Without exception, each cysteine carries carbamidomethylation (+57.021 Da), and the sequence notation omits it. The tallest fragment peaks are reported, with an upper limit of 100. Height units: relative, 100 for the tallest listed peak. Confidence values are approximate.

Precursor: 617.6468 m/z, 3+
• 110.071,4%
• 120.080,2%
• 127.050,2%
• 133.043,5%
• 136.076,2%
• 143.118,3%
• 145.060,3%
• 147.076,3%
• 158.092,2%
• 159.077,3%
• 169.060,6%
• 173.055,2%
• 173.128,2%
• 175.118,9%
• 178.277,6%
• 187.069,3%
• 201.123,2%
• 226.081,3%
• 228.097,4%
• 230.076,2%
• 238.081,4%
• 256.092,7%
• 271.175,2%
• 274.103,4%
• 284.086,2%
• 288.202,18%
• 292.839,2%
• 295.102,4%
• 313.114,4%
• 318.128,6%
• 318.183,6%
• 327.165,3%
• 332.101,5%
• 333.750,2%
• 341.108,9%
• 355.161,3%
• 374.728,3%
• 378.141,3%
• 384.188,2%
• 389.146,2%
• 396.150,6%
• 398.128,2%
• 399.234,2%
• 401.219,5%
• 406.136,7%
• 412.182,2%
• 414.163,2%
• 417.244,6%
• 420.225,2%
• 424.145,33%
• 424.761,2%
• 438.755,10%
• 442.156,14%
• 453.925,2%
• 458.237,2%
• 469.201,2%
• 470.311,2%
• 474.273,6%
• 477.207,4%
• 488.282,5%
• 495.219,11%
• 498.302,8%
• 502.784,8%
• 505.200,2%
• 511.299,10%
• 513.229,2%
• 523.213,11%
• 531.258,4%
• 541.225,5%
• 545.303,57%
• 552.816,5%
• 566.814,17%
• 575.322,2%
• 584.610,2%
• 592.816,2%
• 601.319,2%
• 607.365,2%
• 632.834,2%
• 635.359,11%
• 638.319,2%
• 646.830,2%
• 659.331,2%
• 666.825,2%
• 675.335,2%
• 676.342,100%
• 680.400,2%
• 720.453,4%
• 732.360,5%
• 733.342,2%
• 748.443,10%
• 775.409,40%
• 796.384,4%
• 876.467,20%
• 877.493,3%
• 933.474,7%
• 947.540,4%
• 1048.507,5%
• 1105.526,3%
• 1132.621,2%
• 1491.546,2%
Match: REIVHIQAGQCGNQIGA
Confidence in the match: tentative
Close rivals: REIVHLQAGQCGNQIGA, tentative
Mass alone cannot separate the I and L versions.
Fragment annotation (first sequence):
110.07  immonium H
133.04  immonium C(cam)
147.08  y2
318.18  b5²⁺
374.73  b6²⁺
399.23  b3
438.76  b7²⁺
470.31  a4
474.27  b8²⁺
498.30  b4
502.78  b9²⁺
566.81  b10²⁺
607.37  a5
635.36  b5
638.32  b11-NH3²⁺
646.83  b11²⁺
666.83  b12-NH3²⁺
675.34  b12²⁺
720.45  a6
732.36  b13²⁺
748.44  b6
796.38  b14²⁺
947.54  b8
1132.62  b10

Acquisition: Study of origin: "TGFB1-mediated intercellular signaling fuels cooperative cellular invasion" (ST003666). Organism of origin: Homo sapiens. Digest: trypsin. Fragmentation: HCD; instrument: Thermo Orbitrap Fusion Lumos Tribrid.